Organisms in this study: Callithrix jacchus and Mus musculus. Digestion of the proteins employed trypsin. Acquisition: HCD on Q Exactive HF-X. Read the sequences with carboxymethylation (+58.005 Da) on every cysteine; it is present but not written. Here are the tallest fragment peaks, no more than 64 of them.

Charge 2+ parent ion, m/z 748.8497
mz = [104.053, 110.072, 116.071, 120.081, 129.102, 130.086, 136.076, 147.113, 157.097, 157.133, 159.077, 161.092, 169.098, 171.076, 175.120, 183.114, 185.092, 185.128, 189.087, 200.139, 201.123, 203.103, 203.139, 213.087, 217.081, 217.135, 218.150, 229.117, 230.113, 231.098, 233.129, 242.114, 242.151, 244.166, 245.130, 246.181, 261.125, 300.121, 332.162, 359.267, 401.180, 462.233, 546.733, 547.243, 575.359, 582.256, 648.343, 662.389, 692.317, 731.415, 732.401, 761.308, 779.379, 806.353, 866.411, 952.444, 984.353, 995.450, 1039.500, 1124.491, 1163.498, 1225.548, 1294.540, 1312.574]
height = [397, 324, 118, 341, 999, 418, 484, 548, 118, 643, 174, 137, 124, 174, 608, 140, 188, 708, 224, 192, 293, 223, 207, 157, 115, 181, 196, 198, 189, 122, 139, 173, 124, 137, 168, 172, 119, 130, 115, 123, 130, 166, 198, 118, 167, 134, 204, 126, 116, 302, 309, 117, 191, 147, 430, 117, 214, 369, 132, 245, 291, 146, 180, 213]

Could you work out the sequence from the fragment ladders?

The precursor ion (m/z 748.8497, charge 2+) has a neutral mass of 1495.685 Da.

y series, read from the C-terminus, starting from water plus a proton (19.018):
y1 147.113: +128.095 = K
y2 246.181: +99.068 = V
y3 359.267: +113.086 = L/I
y5 648.343: +289.076 = a gap that could be C(+58.01) + Q
y6 779.379: +131.036 = M
y7 866.411: +87.032 = S
y8 995.450: +129.039 = E
y9 1124.491: +129.041 = E
y10 1225.548: +101.057 = T
y11 1312.574: +87.026 = S
Gap from the last y ion to MH+: 184.12 = a gap that could be A + L/I

These singly charged ions give only part of the sequence: {184.12}STEESM{289.076}LVK. Mass does not tell L from I, so L stands for either.

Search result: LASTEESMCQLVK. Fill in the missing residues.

Gap 184.12 -> LA (184.121)
Gap 289.076 -> C[+58.0055]Q (289.073)
The whole peptide comes to 1495.690 Da, against 1495.685 measured.

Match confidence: near certain
Peak labels: M immonium = 104.053, y1-H2O = 129.102, y1-NH3 = 130.086, y1 = 147.113, a2 = 157.133, b2 = 185.128, a3 = 244.166, y2 = 246.181, y3 = 359.267, y5 = 648.343, y12++ = 692.317, y6 = 779.379, y7 = 866.411, y8 = 995.450, y9 = 1124.491, y10 = 1225.548, y11 = 1312.574